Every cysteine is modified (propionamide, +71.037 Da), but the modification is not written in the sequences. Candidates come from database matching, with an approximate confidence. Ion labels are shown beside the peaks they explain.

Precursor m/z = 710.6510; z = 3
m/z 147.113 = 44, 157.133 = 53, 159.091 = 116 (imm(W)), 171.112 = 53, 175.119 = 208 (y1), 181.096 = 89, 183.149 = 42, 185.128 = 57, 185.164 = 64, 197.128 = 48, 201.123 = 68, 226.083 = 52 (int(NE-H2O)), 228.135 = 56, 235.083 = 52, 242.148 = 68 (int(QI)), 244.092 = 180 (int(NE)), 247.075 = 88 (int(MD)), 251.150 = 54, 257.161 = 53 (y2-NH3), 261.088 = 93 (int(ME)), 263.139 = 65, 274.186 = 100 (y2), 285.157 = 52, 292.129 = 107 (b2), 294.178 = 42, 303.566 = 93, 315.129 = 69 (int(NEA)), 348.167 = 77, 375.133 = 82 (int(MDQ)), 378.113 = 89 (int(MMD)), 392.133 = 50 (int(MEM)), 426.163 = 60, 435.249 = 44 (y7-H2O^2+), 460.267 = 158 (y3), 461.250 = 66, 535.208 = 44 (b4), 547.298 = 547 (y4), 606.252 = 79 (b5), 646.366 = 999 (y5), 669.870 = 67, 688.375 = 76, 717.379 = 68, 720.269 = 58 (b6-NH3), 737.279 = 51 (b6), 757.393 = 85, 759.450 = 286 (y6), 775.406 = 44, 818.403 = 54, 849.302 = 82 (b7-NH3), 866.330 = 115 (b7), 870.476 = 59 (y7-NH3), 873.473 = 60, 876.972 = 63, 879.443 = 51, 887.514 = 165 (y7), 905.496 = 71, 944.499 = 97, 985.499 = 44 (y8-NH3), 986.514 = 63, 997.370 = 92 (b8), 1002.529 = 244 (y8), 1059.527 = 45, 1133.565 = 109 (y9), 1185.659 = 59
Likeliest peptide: YQNEAMEMMDQIVSWVR
Match probability: 0.99
Other contenders: nothing close
Modified residues: none
Calculated mass: 2128.9380 Da
Intensity explained: 69%
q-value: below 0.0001
Organism: Bos taurus
Measured neutral mass: 2128.931 Da
Order taken from the database: Y1-Q2, N3-E4

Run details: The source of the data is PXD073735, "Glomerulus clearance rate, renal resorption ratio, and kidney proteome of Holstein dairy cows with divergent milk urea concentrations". The sample comes from Bos taurus. Sample conditions: strain: German Holstein; material: kidney cortex and medulla; medium: total mixed ration, 15% crude protein. Protein digestion was performed with trypsin. The spectra were recorded on Q Exactive HF.